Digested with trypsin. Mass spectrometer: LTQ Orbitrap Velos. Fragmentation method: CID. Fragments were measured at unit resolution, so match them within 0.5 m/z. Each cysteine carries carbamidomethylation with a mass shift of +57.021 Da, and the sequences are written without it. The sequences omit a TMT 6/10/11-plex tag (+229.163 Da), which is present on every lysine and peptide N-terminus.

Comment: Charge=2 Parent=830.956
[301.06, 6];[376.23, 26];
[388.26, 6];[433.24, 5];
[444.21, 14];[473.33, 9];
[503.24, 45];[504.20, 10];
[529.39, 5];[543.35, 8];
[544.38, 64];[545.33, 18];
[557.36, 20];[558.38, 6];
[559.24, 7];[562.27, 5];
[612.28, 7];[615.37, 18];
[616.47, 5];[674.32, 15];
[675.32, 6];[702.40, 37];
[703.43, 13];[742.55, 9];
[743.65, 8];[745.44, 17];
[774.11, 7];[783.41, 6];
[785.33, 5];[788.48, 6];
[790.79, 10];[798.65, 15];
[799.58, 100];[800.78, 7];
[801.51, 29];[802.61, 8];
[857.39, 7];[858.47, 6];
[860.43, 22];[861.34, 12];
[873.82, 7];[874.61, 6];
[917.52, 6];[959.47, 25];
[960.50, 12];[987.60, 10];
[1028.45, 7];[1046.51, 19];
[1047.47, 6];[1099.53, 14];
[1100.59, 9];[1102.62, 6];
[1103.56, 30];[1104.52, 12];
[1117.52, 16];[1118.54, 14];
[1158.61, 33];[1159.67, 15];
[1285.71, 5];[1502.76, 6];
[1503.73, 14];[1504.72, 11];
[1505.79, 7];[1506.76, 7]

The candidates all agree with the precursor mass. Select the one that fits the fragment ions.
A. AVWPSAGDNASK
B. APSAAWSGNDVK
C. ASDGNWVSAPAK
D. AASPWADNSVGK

Best fit: C
Matched b and y ions per candidate: 3 for A, 3 for B, 16 for C and 5 for D.

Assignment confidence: confident, 99%
Peak assignments: b1 301.06, y1 376.23, b2 388.26, b3 503.24, b3+i 504.20, y3 544.38, y3+i 545.33, y4 615.37, y4+i 616.47, b5 674.32, b5+i 675.32, y5 702.40, y5+i 703.43, y6-H2O 783.41, y6 801.51, y6+i 802.61, b6 860.43, b6+i 861.34, b7 959.47, b7+i 960.50, y7 987.60, b8-H2O 1028.45, b8 1046.51, b8+i 1047.47, b9-H2O 1099.53, b9-H2O+i 1100.59, b9 1117.52, b9+i 1118.54, y9 1158.61, y9+i 1159.67, b11 1285.71